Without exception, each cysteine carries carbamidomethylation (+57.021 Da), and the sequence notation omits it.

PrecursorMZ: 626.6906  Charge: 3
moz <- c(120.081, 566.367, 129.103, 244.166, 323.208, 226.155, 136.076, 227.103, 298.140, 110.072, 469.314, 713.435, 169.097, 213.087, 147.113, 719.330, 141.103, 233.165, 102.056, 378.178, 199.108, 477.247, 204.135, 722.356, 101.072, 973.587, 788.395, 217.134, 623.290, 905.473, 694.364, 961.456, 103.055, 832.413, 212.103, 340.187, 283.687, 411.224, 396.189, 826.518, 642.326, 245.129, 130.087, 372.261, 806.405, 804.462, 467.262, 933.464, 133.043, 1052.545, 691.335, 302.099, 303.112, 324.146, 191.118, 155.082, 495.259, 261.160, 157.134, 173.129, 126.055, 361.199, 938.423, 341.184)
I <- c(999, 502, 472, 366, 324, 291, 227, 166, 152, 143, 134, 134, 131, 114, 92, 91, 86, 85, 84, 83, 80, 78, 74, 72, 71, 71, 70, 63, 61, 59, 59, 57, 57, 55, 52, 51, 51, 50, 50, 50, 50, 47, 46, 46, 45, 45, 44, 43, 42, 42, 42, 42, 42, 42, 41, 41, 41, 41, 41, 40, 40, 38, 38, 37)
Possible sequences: {"APELPGGPSVFIFPPKPK": 0.99}
Calculated mass: 1877.0451 Da
Precursor mass error: +2.6 ppm
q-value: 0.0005
Protein match: Immunoglobulin heavy constant mu (IGHM, H9GZQ9)
Location: 238-255
Precursor neutral mass: 1877.050 Da
Stretches of unproven order: A1-P2, P5-S9
Peak labels: imm E = 102.056; imm F = 120.081; y1-H2O = 129.103; y1-NH3 = 130.087; a2 = 141.103; y1 = 147.113; internal PG = 155.082; b2 = 169.097; internal PE-CO = 199.108; internal PGG = 212.103; internal FP-CO = 217.134; y2-H2O = 226.155; internal PE = 227.103; internal FI-CO = 233.165; y2 = 244.166; internal FP = 245.129; internal FI = 261.160; y5^2 = 283.687; b3 = 298.140; internal PPK = 323.208; internal PEL = 340.187; internal GPSV = 341.184; y3 = 372.261; internal PGGPS = 396.189; b4 = 411.224; y4 = 469.314; internal PGGPSV = 495.259; y5 = 566.367; y6 = 713.435; b9-H2O = 788.395; b9 = 806.405; y7 = 826.518; b10 = 905.473; y8 = 973.587; b11 = 1052.545

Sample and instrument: The sample was obtained from Equus caballus. The sample: material: synovial fluid; extract: native (no depletion). Protein cleavage by trypsin. Which instrument? Q Exactive.